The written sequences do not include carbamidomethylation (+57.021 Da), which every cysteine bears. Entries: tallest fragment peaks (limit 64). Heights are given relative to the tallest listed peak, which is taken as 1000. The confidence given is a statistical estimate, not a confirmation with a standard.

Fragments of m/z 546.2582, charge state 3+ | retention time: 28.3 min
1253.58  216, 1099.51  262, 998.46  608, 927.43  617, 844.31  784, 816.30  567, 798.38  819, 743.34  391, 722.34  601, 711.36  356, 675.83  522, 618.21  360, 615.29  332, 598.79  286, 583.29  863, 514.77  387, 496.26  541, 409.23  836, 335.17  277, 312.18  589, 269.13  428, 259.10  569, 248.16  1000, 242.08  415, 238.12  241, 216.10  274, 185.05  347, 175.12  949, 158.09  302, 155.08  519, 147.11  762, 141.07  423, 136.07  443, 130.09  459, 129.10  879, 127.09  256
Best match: ASQPGPTAESQSSPHR
Match confidence: 99%
Precursor error: -4.5 ppm
Explained intensity: 52%
Backbone bonds with an ion: 13 of 15
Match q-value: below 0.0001
Protein match: Erythrocyte membrane protein band 4.1-like 2 (Epb41l2, A0A0G2K162)
Protein positions: 46-61
Fragment ions:
1253.58  216 y12, 1099.51  262 y10, 998.46  608 y9, 927.43  617 y8, 844.31  784 unassigned, 816.30  567 unassigned, 798.38  819 y7, 743.34  391 unassigned, 722.34  601 unassigned, 711.36  356 y6, 675.83  522 y13^2, 618.21  360 unassigned, 615.29  332 unassigned, 598.79  286 y11^2, 583.29  863 y5, 514.77  387 unassigned, 496.26  541 y4, 409.23  836 y3, 335.17  277 unassigned, 312.18  589 y2, 269.13  428 b3-H2O, 259.10  569 unassigned, 248.16  1000 unassigned, 242.08  415 unassigned, 238.12  241 unassigned, 216.10  274 internal SQ, 185.05  347 unassigned, 175.12  949 y1, 158.09  302 y1-NH3, 155.08  519 internal PG, 147.11  762 unassigned, 141.07  423 b2-H2O, 136.07  443 unassigned, 130.09  459 unassigned, 129.10  879 unassigned, 127.09  256 internal PG-CO

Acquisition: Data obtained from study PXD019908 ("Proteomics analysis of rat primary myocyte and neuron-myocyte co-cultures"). In terms of species, the sample is from Rattus norvegicus. The study asks how sympathetic neurons affect cardiomyocyte network dynamics and conduction, using neonatal rat cardiomyocyte monocultures and sympathetic stellate neuron–cardiomyocyte co-cultures. Label-free proteomics compared co-cultures with myocyte monocultures. Only the co-culture runs are in this set. Proteolysis was carried out with trypsin. The experiment used Q Exactive as its mass spectrometer.